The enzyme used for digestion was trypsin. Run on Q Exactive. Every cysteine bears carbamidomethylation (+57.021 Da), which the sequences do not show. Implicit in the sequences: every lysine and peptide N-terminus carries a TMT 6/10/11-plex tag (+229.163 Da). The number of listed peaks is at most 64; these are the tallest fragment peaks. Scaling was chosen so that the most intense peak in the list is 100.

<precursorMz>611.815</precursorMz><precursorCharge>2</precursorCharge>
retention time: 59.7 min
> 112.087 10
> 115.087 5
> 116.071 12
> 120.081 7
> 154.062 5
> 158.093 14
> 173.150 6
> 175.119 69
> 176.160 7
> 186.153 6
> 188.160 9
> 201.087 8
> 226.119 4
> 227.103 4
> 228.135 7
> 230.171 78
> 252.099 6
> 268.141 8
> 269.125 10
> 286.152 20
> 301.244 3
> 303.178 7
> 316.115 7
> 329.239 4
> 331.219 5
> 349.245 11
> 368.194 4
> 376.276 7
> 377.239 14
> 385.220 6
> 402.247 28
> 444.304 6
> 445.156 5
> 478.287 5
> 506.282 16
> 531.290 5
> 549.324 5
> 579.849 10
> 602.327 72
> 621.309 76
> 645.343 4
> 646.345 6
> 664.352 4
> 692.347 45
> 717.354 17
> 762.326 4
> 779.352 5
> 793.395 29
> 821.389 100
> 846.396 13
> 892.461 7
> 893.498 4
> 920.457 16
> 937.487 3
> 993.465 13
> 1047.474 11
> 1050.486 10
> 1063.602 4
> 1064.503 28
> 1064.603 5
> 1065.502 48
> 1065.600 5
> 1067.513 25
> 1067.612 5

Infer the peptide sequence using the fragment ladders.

The precursor m/z of 611.815 at charge 2+ translates to a neutral mass of 1221.615 Da.

y ladder from the C-terminus, baseline water + proton = 19.018:
y1 175.119: +156.101 = R
y2 303.178: +128.059 = Q
y3 402.247: +99.069 = V
y4 531.290: +129.043 = E
y5 602.327: +71.037 = A
y6 717.354: +115.027 = D
y7 846.396: +129.042 = E
Remainder from the last y ion to MH+: 376.23 = F with the terminal +229.16

We read the b series from the N-terminus, starting from a proton (1.007):
b1 377.239: +376.232 = F with the terminal +229.16
b2 506.282: +129.043 = E
b3 621.309: +115.027 = D
b4 692.347: +71.038 = A
b5 821.389: +129.042 = E
b6 920.457: +99.068 = V
The whole peptide (MH+ - H2O) lies 284.16 above the last b ion, matching a gap (could be Q + R, in either order)

FEDAEVQR is the matched peptide, and its calculated mass is 1221.619 Da.

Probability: 99%
Interpreted peaks:
m/z 112.087: imm. R-NH3
m/z 120.081: imm. F
m/z 158.093: y1-NH3
m/z 175.119: y1
m/z 201.087: int. AE
m/z 228.135: int. VQ
m/z 230.171: intact tag
m/z 286.152: y2-NH3
m/z 303.178: y2
m/z 316.115: int. EDA
m/z 349.245: a1
m/z 377.239: b1
m/z 385.220: y3-NH3
m/z 402.247: y3
m/z 445.156: int. EDAE
m/z 478.287: a2
m/z 506.282: b2
m/z 531.290: y4
m/z 602.327: y5
m/z 621.309: b3
m/z 664.352: a4
m/z 692.347: b4
m/z 717.354: y6
m/z 793.395: a5
m/z 821.389: b5
m/z 846.396: y7
m/z 892.461: a6
m/z 920.457: b6